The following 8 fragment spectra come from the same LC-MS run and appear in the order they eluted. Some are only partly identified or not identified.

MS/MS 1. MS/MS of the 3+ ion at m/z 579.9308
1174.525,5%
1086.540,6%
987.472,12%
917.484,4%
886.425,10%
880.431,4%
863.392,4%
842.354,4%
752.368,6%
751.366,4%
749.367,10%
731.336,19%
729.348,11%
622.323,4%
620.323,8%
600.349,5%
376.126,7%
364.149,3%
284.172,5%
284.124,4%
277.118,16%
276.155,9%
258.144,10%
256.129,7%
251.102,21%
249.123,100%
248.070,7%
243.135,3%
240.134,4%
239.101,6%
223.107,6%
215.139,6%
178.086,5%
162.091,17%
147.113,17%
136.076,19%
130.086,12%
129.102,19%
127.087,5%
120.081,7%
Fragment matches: 129.102 [y1-H2O], 130.086 [y1-NH3], 136.076 [Imm-Y], 147.113 [y1], 223.107 [internal-YS-CO], 248.070 [internal-SC[Carbamidomethyl]], 249.123 [a2], 251.102 [internal-YS], 258.144 [y2-H2O], 276.155 [y2], 277.118 [b2], 364.149 [b3], 376.126 [internal-SC[Carbamidomethyl]Q], 620.323 [y6], 731.336 [y13²⁺], 749.367 [y7], 886.425 [y8], 987.472 [y9], 1086.540 [y10]
Best match: [Delta:H(2)C(2)]-SYSC[Carbamidomethyl]QVTHEGSTVEK (likely, 75%)

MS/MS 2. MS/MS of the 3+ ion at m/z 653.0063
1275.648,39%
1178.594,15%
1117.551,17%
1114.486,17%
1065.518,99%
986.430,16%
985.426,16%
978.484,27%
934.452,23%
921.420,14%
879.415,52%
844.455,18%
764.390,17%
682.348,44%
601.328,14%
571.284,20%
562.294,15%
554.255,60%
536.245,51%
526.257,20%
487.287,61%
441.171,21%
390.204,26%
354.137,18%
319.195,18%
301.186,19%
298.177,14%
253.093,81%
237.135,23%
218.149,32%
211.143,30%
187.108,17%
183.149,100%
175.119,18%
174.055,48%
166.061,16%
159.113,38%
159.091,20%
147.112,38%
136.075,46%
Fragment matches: 136.075 [Imm-Y], 147.112 [y1], 183.149 [internal-PI-CO], 187.108 [y4-NH3²⁺], 211.143 [internal-PI], 218.149 [y2], 253.093 [b2], 298.177 [internal-PIS], 301.186 [y3-H2O], 319.195 [y3], 354.137 [b3], 390.204 [b7²⁺], 441.171 [b4], 487.287 [y5], 526.257 [a5], 536.245 [b5-H2O], 554.255 [b5], 601.328 [y6], 682.348 [b6], 764.390 [y7], 879.415 [y8], 978.484 [y9], 1065.518 [y10], 1178.594 [y11], 1275.648 [y12]
Best match: HDTSLKPISVS[Formyl]YNPATAK (very likely, 90%)

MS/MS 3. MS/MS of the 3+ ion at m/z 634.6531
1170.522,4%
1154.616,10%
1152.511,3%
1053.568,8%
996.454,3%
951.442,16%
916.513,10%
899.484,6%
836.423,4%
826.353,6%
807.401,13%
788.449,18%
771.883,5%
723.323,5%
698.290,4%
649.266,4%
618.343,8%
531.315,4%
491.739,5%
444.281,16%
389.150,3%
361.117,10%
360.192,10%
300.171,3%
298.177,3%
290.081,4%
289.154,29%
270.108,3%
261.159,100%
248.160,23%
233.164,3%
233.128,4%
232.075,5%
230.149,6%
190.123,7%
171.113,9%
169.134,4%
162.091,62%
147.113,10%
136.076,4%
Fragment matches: 136.076 [Imm-Y], 147.113 [y1], 171.113 [internal-GL], 230.149 [y2-H2O], 232.075 [internal-AC[Carbamidomethyl]], 248.160 [y2], 261.159 [a2], 289.154 [b2], 290.081 [internal-C[Carbamidomethyl]E], 298.177 [internal-PVT], 360.192 [b3], 361.117 [internal-AC[Carbamidomethyl]E], 389.150 [internal-C[Carbamidomethyl]EV], 444.281 [y4], 531.315 [y5], 618.343 [y6], 649.266 [b5], 771.883 [y14²⁺], 788.449 [y8], 807.401 [y15²⁺], 899.484 [y9-NH3], 916.513 [y9], 1053.568 [y10], 1154.616 [y11]
Best match: [Delta:H(2)C(2)]-VYAC[Carbamidomethyl]EVTHQGLSSPVTK (very likely, 85%)

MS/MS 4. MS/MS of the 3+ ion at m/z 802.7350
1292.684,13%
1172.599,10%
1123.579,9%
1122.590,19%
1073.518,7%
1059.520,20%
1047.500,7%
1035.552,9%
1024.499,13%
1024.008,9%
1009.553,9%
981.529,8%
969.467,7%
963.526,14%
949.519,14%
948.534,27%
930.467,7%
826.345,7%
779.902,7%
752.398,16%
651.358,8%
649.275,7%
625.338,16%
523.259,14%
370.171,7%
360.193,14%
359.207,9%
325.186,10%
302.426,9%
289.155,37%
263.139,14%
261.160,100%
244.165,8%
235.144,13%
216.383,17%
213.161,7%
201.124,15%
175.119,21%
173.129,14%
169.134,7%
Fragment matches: 173.129 [internal-VT-CO], 175.119 [y1], 201.124 [internal-VT], 261.160 [a2], 289.155 [b2], 360.193 [b3], 523.259 [y4], 649.275 [b5], 651.358 [y5], 752.398 [y6], 948.534 [y8], 1024.008 [y18²⁺], 1035.552 [y9], 1059.520 [b19²⁺], 1122.590 [y10], 1292.684 [y12]
Best match: [Delta:H(2)C(2)]-VYAC[Carbamidomethyl]EVTHQGLSSPVTKSFNR (very likely, 85%)

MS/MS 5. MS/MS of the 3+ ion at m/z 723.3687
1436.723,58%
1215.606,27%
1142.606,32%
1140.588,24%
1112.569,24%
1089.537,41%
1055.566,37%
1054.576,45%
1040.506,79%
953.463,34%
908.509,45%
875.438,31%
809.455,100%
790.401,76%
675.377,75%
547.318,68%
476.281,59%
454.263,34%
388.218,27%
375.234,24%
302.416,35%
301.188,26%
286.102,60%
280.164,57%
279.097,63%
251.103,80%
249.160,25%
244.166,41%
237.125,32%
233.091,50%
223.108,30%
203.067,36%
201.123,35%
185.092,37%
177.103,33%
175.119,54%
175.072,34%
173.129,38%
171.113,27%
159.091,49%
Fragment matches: 175.119 [y1], 251.103 [a2], 279.097 [b2], 375.234 [y3], 454.263 [internal-PS[Formyl]LK], 476.281 [y4], 547.318 [y5], 675.377 [y6], 790.401 [y7], 953.463 [y8], 1040.506 [y9], 1436.723 [y13]
Best match: YDPS[Formyl]LKPLSVSYDQATSLR (toss-up, 40%); or YDPSLK[Formyl]PLSVSYDQATSLR (long shot, 20%); or YDPSLKPLS[Formyl]VSYDQATSLR (long shot, 20%)
The fragments leave the site open.

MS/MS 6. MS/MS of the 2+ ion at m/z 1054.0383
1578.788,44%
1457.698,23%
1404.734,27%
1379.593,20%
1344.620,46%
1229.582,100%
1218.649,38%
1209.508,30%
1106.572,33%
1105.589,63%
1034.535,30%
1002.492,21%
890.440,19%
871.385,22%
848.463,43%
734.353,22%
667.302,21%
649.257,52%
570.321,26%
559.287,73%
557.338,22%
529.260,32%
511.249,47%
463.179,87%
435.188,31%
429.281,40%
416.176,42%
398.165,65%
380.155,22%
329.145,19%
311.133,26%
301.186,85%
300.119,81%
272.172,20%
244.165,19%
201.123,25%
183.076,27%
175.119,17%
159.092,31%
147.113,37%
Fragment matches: 147.113 [y1], 159.092 [Imm-W], 183.076 [b2-H2O], 201.123 [internal-SI], 301.186 [y3], 311.133 [b3-H2O], 329.145 [b3], 398.165 [b4-H2O], 416.176 [b4], 429.281 [y4], 511.249 [b5-H2O], 529.260 [b5], 557.338 [y5], 848.463 [y7], 871.385 [b8-H2O], 1002.492 [b9], 1034.535 [y8], 1105.589 [y9], 1218.649 [y10], 1404.734 [y11], 1578.788 [y13]
Best match: [Acetyl]-ASQSISSWLAWYQQKPGK (very likely, 85%)

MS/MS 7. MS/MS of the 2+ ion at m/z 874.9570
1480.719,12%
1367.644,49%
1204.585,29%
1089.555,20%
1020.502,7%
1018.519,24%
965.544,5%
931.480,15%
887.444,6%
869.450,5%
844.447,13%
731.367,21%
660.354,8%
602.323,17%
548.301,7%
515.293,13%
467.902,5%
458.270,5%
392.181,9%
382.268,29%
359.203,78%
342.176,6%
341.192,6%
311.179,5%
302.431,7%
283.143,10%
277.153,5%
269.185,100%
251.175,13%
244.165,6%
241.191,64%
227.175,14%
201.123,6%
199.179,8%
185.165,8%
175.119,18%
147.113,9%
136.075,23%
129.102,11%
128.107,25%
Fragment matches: 128.107 [a1], 136.075 [Imm-Y], 175.119 [y1], 199.179 [internal-LI-CO], 201.123 [internal-SL], 227.175 [internal-LI], 241.191 [a2], 251.175 [b2-H2O], 269.185 [b2], 277.153 [internal-IY], 341.192 [y3-H2O], 342.176 [y3-NH3], 359.203 [y3], 382.268 [b3], 392.181 [internal-IYD], 458.270 [y4], 515.293 [y5], 602.323 [y6], 660.354 [b5], 731.367 [y7], 844.447 [y8], 887.444 [b8-H2O], 931.480 [y9], 1018.519 [y10], 1089.555 [y11], 1204.585 [y12], 1367.644 [y13], 1480.719 [y14]
Best match: [Acetyl]-LLIYDASSLESGVPSR (very likely, 85%)

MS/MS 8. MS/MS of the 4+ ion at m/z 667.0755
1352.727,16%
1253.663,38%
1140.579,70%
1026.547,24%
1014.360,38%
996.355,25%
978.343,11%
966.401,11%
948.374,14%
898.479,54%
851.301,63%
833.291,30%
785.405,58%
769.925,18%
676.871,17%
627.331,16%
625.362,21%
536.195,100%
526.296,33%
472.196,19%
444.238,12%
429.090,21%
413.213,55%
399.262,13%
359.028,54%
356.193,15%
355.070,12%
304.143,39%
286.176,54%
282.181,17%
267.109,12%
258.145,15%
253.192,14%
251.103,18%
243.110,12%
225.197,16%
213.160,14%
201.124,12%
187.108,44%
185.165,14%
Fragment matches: 185.165 [internal-VL-CO], 187.108 [internal-SV], 201.124 [internal-LS], 213.160 [internal-VL], 243.110 [internal-NQ], 258.145 [y2-H2O], 267.109 [internal-HE], 286.176 [internal-SVV], 356.193 [internal-LNQ], 399.262 [internal-LSVV], 413.213 [y3], 526.296 [y4], 536.195 [b4], 625.362 [y5], 627.331 [y10²⁺], 676.871 [y11²⁺], 769.925 [y13²⁺], 785.405 [y6], 833.291 [b7-H2O], 851.301 [b7], 898.479 [y7], 996.355 [b8-H2O], 1014.360 [b8], 1026.547 [y8], 1140.579 [y9], 1253.663 [y10], 1352.727 [y11]
Best match: RMPC[Trioxidation]AEDYLSVVLNQLC[Carbamidomethyl]VLHEK (very likely, 85%)

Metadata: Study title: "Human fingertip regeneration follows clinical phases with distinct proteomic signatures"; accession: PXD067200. The sample derives from Homo sapiens. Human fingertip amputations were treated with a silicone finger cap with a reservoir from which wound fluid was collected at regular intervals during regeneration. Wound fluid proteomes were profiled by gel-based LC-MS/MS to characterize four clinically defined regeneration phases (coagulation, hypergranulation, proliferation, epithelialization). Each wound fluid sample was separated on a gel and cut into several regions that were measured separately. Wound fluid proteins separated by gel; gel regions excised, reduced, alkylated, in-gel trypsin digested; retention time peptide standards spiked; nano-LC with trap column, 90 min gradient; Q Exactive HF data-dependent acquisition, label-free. Digestion protease: trypsin. Instrument for these spectra: Q Exactive HF.